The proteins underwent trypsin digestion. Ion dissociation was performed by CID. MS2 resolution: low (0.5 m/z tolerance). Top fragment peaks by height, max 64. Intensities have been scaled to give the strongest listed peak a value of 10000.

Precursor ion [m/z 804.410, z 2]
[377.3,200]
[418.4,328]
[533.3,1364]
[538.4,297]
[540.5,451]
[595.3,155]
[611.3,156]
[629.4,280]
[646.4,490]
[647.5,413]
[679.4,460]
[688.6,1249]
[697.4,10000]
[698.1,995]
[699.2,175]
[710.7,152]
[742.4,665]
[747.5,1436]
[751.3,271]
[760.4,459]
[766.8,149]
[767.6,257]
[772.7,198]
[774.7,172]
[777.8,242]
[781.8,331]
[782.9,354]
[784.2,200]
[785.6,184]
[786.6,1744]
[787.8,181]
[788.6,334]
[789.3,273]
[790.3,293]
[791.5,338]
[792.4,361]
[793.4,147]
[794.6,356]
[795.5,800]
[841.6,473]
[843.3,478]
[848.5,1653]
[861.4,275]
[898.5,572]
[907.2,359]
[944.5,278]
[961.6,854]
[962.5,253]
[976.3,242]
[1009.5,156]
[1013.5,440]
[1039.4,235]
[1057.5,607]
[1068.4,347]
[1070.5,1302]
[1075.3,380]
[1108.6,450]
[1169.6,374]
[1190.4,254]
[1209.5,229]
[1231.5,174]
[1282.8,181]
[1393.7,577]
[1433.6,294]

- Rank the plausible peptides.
    LTPSTFLTTIDQDR (0.90)

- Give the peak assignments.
  418.4 y3 | 533.3 y4 | 646.4 y5 | 688.6 y12-H2O 2+ | 697.4 y12 2+ | 742.4 b7-H2O | 747.5 y6 | 760.4 b7 | 795.5 p-H2O 2+ | 848.5 y7 | 861.4 b8 | 961.6 y8 | 1108.6 y9 | 1393.7 y12 | 1433.6 b13